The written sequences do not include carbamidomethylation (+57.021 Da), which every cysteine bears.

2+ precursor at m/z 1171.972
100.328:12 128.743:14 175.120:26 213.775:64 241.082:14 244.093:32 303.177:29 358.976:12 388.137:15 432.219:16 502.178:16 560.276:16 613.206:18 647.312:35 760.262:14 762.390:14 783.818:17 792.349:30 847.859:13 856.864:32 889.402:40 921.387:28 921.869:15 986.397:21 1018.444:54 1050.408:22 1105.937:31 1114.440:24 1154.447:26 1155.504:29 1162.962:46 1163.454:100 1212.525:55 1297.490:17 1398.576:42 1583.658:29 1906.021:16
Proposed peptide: DQEEEEGQGEGHENQSQEQR - firm, 99%
Mods: none; Chemical formula: C89H135N31O44; Share of listed intensity explained: 78%; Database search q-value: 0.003; From protein: Cell division control protein 3 (CDC3, P32457); Position in protein: 160-179; Organism: Saccharomyces cerevisiae; Observed mass: 2341.929 Da; Cleavage: one end was not made by the enzyme
Assignments:
100.328 12 ?
128.743 14 ?
175.120 26 y1+
213.775 64 ?
241.082 14 ?
244.093 32 b2+
303.177 29 y2+
358.976 12 ?
388.137 15 EEE internal
432.219 16 y3+
502.178 16 b4+
560.276 16 y4+
613.206 18 b5-H2O+
647.312 35 y5+
760.262 14 b6+
762.390 14 ?
783.818 17 y14-NH3++
792.349 30 y14++
847.859 13 y15-H2O++
856.864 32 y15++
889.402 40 y7+
921.387 28 y16++
921.869 15 ?
986.397 21 ?
1018.444 54 y8+
1050.408 22 y18++
1105.937 31 y19-NH3++
1114.440 24 y19++
1154.447 26 ?
1155.504 29 y9+
1162.962 46 precursor-H2O++
1163.454 100 precursor-NH3++
1212.525 55 y10+
1297.490 17 ?
1398.576 42 y12+
1583.658 29 y14+
1906.021 16 ?

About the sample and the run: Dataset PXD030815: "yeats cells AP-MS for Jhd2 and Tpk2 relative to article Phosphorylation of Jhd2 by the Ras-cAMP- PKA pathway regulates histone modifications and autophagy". Taxon: Saccharomyces cerevisiae. The sample: material: affinity-purified protein complexes from cell lysate; medium: YPD rich medium; time: grown to OD600 1.0; extract: anti-FLAG or IgG bead affinity purification, on-bead trypsin digest. Proteolytic enzyme: trypsin. The instrument was Q Exactive HF, and the fragmentation method was HCD.